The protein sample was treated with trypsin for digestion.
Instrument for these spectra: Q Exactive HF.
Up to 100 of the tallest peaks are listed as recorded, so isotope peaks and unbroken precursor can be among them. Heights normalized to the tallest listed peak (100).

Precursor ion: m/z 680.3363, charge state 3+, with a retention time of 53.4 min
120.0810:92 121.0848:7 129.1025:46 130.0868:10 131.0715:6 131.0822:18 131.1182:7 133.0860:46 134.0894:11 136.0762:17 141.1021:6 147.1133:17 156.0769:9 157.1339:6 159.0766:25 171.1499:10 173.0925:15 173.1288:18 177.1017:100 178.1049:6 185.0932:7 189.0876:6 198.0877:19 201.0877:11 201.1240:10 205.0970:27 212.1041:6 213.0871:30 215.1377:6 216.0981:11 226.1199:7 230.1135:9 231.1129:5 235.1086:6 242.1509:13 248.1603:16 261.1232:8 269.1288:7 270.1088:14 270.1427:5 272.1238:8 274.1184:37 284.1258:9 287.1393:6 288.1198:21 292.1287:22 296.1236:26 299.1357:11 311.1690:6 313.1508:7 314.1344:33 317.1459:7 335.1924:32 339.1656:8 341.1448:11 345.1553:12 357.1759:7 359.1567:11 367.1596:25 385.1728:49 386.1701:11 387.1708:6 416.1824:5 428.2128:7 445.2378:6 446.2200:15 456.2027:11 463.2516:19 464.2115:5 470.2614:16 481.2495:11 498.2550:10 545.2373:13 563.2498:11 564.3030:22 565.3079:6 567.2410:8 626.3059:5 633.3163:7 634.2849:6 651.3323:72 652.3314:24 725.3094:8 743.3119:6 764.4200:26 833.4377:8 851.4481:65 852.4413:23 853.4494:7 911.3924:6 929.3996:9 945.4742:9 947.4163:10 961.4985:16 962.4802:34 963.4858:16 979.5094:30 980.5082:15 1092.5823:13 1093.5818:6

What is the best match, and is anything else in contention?
GFSAEAPDTAIQSLSTQSTK
Estimated confidence: 99%
Other candidates: none close

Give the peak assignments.
* 177.10 = a2
* 120.08 = immonium F
* 651.33 = y6
* 851.45 = y8
* 385.17 = APDT internal
* 129.10 = y1-18
* 274.12 = b3-18
* 962.48 = y9-17
* 314.13 = PDT internal
* 335.19 = y3
* 979.51 = y9
* 213.09 = PD internal
* 205.10 = b2
* 296.12 = PDT-18 internal
* 764.42 = y7
* 159.08 = SA internal
* 652.33 = y6 M+1
* 292.13 = b3
* 564.30 = y5
* 288.12 = SAE internal
* 463.25 = y4
* 198.09 = QS-18 internal
* 173.13 = SL-28 internal
* 131.08 = SA-28 internal
* 147.11 = y1
* 961.50 = y9-18
* 963.49 = y9-17 M+1
* 248.16 = y2
* 980.51 = y9 M+1
* 173.09 = TA internal
* 446.22 = y4-17
* 270.11 = SAE-18 internal
* 545.24 = b6-18
* 242.15 = IQ internal
* 1092.58 = y10
* 345.16 = b4-18
* 563.25 = b6
* 299.14 = STQ-18 internal
* 201.09 = AE internal
* 481.25 = y9-18^2
* 359.16 = SAEA internal
* 216.10 = QS internal
* 498.26 = PDTAI internal
* 947.42 = b10
* 201.12 = SL internal
* 130.09 = y1-17
* 929.40 = b10-18
* 284.13 = APD internal
* 230.11 = TQ internal
* 272.12 = AEA internal
* 833.44 = y8-18
* 633.32 = y6-18
* 121.08 = immonium F M+1
* 185.09 = PD-28 internal
* 317.15 = STQ internal
* 189.09 = ST internal
* 212.10 = TQ-18 internal
* 445.24 = y4-18
* 1093.58 = y10 M+1
* 565.31 = y5 M+1
* 178.10 = a2 M+1
* 235.11 = FS internal

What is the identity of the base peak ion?
m/z 177.1017 is assigned as a2, that is, the first 2 residues (GF), charge 1+, minus CO.